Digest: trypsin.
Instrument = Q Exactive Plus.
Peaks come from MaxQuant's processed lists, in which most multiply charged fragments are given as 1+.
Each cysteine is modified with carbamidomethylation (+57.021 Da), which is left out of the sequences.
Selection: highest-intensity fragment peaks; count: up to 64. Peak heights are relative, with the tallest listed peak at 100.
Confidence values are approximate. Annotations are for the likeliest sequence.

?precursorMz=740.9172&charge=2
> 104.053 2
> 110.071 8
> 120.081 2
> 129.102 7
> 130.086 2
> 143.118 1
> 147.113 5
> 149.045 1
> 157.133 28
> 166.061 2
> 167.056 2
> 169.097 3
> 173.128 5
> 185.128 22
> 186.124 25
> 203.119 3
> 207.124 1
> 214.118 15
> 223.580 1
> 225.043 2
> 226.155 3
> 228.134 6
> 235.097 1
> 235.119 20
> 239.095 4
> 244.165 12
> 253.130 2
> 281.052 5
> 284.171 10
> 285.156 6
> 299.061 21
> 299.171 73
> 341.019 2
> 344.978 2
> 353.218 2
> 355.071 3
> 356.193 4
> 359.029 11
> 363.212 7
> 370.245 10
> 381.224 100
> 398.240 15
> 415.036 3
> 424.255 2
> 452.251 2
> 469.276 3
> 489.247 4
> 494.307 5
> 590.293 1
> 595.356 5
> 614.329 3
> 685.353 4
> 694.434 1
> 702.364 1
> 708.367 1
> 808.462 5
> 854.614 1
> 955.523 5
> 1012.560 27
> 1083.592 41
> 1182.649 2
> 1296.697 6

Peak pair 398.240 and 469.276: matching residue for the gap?
The residue mass of alanine (A) is 71.037, which matches the gap of 71.036.

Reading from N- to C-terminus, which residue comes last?
Lysine, written K.

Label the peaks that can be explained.
147.113 [y_1 +K], 284.171 [y_2 +H], 381.224 [y_3 +P], 494.307 [y_4 +I], 595.356 [y_5 +T], 808.462 [y_7 +NV], 1012.560 [y_9 +GF], 1083.592 [y_10 +A], 1296.697 [y_12 +NV], 185.128 [b_2 +AI], 299.171 [b_3 +N], 398.240 [b_4 +V], 469.276 [b_5 +A], 129.102 [y_1-H2O], 130.086 [y_1-NH3], 363.212 [y_3-H2O], 452.251 [b_5-NH3], 157.133 [a_2], 370.245 [a_4], 186.124 [int NV-CO], 207.124 [int PH-CO], 214.118 [int NV], 228.134 [int IN], 235.119 [int PH], 285.156 [int NVA], 110.071 [imm(H)], 120.081 [imm(F)]

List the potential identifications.
AINVAGFNVTIPHK
Certainty: very high

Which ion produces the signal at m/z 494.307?
The peak at m/z 494.307 is assigned to y_4, which represents the last 4 residues (IPHK), charge 1+.

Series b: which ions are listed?
b2, b3, b4 and b5.